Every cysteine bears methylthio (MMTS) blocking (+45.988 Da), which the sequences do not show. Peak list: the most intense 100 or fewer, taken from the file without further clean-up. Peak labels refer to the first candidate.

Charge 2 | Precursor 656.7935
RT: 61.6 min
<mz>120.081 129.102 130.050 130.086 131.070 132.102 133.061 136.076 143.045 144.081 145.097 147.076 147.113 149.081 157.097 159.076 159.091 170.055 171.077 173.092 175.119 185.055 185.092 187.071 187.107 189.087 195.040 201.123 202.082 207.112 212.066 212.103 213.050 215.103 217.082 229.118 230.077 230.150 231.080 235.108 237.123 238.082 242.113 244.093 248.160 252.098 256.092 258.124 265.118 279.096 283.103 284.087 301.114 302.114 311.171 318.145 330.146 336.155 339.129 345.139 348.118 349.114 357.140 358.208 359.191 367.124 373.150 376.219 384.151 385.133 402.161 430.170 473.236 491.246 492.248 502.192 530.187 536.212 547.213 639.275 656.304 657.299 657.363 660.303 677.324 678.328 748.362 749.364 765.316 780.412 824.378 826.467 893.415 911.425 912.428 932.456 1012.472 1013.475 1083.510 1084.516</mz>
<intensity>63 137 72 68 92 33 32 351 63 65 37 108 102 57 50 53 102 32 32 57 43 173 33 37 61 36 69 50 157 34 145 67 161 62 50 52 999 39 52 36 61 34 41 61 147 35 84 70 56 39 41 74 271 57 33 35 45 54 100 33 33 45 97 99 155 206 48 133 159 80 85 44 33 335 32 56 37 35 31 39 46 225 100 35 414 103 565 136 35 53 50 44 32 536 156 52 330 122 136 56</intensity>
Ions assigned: 147.113 y1 +K, 248.160 y2 +T, 376.219 y3 +Q, 491.246 y4 +D, 677.324 y5 +W, 748.362 y6 +A, 911.425 y7 +Y, 1012.472 y8 +T, 1083.510 y9 +A, 230.077 b2 +DN, 301.114 b3 +A, 402.161 b4 +T, 129.102 y1-H2O, 130.086 y1-NH3, 230.150 y2-H2O, 358.208 y3-H2O, 359.191 y3-NH3, 473.236 y4-H2O, 660.303 y5-NH3, 893.415 y7-H2O, 212.066 b2-H2O, 213.050 b2-NH3, 283.103 b3-H2O, 284.087 b3-NH3, 384.151 b4-H2O, 385.133 b4-NH3, 547.213 b5-H2O, 202.082 a2, 145.097 int(AT-CO), 173.092 int(AT), 207.112 int(YA-CO), 235.108 int(YA), 237.123 int(TY-CO), 244.093 int(DQ), 258.124 int(AW), 265.118 int(TY), 302.114 int(WD), 318.145 int(ATY-H2O), 336.155 int(ATY), 345.139 int(DQT), 373.150 int(AWD), 430.170 int(WDQ), 536.212 int(YAWD), 136.076 imm Y, 159.091 imm W, 231.080 b2 iso1, 492.248 y4 iso1, 678.328 y5 iso1, 749.364 y6 iso1, 912.428 y7 iso1, 1013.475 y8 iso1, 1084.516 y9 iso1
Rank 1: DNATYAWDQTK
Estimated probability: 0.99
Modifications: none
Calculated mass: 1311.5731 Da
Matched intensity: 71%
Cleavages seen: 9 of 10
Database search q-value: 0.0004
Species: Marchantia polymorpha
Precursor neutral mass: 1311.572 Da
Cleavage: one end was not made by the enzyme
Residues the ladder does not order: D1-N2

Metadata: Taxonomy: Marchantia polymorpha. The enzyme used for digestion was trypsin. MS2 spectra: HCD, acquired on Orbitrap Exploris 480.